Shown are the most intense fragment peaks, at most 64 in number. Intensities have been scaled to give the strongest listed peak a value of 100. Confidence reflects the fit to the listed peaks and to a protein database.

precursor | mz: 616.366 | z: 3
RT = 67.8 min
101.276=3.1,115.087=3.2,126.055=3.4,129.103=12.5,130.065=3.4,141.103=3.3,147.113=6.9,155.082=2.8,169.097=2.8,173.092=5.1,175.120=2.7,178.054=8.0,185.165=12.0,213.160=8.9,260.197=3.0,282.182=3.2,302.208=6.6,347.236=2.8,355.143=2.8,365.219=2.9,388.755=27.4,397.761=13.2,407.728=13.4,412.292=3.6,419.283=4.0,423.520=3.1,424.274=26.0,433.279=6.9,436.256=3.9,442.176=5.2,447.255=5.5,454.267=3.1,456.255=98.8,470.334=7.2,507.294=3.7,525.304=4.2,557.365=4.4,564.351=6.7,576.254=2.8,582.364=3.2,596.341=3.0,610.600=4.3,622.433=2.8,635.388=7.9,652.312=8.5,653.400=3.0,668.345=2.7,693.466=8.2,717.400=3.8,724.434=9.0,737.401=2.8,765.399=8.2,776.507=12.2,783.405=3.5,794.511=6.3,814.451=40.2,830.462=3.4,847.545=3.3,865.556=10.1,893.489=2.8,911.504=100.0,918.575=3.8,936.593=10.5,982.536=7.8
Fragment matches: [(147.113, "y(1)"), (260.197, "y(2)"), (470.334, "y(4)"), (557.365, "y(5)"), (717.400, "y(6)"), (814.451, "y(7)"), (407.728, "y(7)++"), (911.504, "y(8)"), (456.255, "y(8)++"), (982.536, "y(9)"), (213.160, "b(2)"), (412.292, "b(4)"), (622.433, "b(6)"), (693.466, "b(7)"), (347.236, "b(7)++"), (794.511, "b(8)"), (397.761, "b(8)++"), (865.556, "b(9)"), (433.279, "b(9)++"), (936.593, "b(10)"), (129.103, "y(1)-H2O"), (893.489, "y(8)-H2O"), (776.507, "b(8)-H2O"), (388.755, "b(8)-H2O++"), (847.545, "b(9)-H2O"), (424.274, "b(9)-H2O++"), (918.575, "b(10)-H2O"), (185.165, "a(2)"), (141.103, "internal AP-CO"), (155.082, "internal AT-H2O"), (169.097, "internal AP"), (173.092, "internal AT"), (282.182, "internal APL"), (355.143, "internal PPC(+57.02)"), (442.176, "internal PPC(+57.02)S"), (454.267, "internal PLATA"), (525.304, "internal PLATAA"), (652.312, "internal PPC(+57.02)SPL"), (668.345, "internal PC(+57.02)SPLL")]
Rank 1: VLKAPLATAAPPC(+57.02)SPLLK (confidence 0.99)
Mods: carbamidomethylation on C13
Cleavages seen: 13 of 17
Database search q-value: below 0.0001
Protein: CCAAT/enhancer-binding protein epsilon (CEBPE, Q15744)
Location: 168-185
Organism: Homo sapiens
Observed mass: 1846.076 Da
Stretches of unproven order: V1-L2, K3-A4, P5-L6, P15-L16

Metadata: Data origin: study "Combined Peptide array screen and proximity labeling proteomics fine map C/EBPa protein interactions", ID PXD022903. Taxonomy: Homo sapiens. Recorded for this sample: strain: NB4; material: cells; extract: neutravidin pulldown of biotinylated proteins; method: BioID, label-free DDA, Q Exactive HF-X. Proteins were cut into peptides with trypsin. Tandem mass spectra were obtained by HCD.